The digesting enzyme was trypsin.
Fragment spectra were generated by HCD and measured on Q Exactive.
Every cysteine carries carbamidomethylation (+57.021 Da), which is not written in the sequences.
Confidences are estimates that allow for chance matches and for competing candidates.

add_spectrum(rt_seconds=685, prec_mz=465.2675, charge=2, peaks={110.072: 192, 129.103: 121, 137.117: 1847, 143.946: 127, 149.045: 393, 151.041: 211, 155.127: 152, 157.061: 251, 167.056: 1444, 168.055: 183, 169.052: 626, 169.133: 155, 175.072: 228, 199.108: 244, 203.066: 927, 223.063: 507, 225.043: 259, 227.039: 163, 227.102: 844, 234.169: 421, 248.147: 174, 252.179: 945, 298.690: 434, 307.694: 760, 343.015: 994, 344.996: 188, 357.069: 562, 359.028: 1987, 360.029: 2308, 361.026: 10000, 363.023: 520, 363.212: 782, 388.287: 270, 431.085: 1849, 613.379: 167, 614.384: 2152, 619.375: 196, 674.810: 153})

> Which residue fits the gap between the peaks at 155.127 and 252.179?
The gap is 97.052, which matches proline (P), residue mass 97.053.

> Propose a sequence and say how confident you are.
  SDIPEK[Label:13C(6)15N(2)]PK[Label:13C(6)15N(2)] [firm, 99%]

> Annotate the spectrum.
614.384 y5, 137.117 y1-H2O, 252.179 y2, 203.066 b2, 307.694 y5++, 298.690 y5-H2O++, 234.169 y2-H2O, 388.287 y3, 175.072 a2, 155.127 y1